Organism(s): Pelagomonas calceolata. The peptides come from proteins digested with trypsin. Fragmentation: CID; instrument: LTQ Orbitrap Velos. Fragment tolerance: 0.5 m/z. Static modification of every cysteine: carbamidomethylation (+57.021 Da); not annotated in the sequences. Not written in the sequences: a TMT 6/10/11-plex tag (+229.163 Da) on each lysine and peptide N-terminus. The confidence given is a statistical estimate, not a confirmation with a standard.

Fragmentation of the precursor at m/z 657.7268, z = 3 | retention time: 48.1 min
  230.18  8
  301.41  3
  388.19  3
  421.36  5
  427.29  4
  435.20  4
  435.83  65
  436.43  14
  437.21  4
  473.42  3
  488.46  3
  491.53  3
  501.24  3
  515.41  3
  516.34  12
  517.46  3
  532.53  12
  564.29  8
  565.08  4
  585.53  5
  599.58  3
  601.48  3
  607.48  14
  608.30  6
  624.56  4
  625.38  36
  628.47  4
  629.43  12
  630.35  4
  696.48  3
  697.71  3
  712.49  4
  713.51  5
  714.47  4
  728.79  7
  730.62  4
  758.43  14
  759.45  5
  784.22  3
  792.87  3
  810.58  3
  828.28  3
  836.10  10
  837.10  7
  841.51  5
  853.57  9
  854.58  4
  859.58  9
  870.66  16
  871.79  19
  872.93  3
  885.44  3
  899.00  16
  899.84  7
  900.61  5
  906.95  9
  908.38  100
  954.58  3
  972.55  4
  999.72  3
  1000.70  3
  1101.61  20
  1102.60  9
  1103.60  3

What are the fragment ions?
532.53 → y2 +KR
870.66 → y5 +PQL
435.83 → y5(2+)
999.72 → y6 +E
607.48 → y8(2+) +TL
836.10 → y12(2+)
388.19 → b2 +AS
516.34 → b3 +Q
629.43 → b4 +L
758.43 → b5 +E
859.58 → b6 +T
972.55 → b7 +L
1101.61 → b8 +E
899.00 → b12(2+)
515.41 → y2-NH3
628.47 → y3-NH3
853.57 → y5-NH3
841.51 → b6-H2O
954.58 → b7-H2O
517.46 → b3+i
630.35 → b4+i
759.45 → b5+i
854.58 → y5-NH3+i
1102.60 → b8+i

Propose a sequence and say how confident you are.
ASQLETLEPQLKR
Reliability: very strong, 99%

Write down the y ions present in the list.
y2, y5, y6, y8 and y12.

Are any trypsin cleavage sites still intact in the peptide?
1; cleavage was missed after K12.